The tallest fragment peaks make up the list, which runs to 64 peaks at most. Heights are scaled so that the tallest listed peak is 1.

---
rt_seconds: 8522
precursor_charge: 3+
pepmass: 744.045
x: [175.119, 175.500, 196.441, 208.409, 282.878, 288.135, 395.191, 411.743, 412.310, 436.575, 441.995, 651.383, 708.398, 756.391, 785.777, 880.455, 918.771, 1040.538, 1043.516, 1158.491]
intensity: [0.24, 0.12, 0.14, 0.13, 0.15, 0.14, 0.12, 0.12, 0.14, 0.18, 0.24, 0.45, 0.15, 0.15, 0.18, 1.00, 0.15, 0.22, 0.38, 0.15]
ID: VPVDPSLFGQFYGGDSYIIR (fairly high)
Modified residues: none | Molecular formula: C105H152N24O30 | Bond coverage: 6 of 19 | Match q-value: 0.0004
Assigned peaks:
y8+	880.455
y5+	651.383
y9+	1043.516
y1+	175.119
b10+	1040.538
b7+	708.398

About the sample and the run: Sample source (organism): Sparus aurata. Sample conditions: material: skin mucus; treatment: hypoxia. Digested with trypsin. Instrument: Q Exactive.